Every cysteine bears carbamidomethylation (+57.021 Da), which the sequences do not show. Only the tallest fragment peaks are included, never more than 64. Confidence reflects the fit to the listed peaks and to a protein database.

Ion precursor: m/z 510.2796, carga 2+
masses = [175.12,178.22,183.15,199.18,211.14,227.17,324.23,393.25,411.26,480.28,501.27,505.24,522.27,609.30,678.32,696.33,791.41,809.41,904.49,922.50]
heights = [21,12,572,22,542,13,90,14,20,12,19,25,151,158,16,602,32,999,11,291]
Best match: PLLSSPYSR
Est. probability: 99%
Mods: none
Molecular formula: C46H74N12O14
Theoretical neutral mass: 1018.5447 Da
Backbone bonds with an ion: 6 of 8
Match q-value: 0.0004
Labelled peaks: 175.12 = y1; 522.27 = y4; 609.30 = y5; 696.33 = y6; 809.41 = y7; 922.50 = y8; 211.14 = b2; 324.23 = b3; 411.26 = b4; 505.24 = y4-NH3; 678.32 = y6-H2O; 791.41 = y7-H2O; 904.49 = y8-H2O; 393.25 = b4-H2O; 480.28 = b5-H2O; 183.15 = a2; 501.27 = precursor-H2O++; 199.18 = internal-LL-CO; 227.17 = internal-LL

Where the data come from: Experimental condition: run type: standard; material: synthetic tryptic peptide pool. Run on Orbitrap Fusion ETD, fragmented with HCD. Origin: chemical peptide synthesis.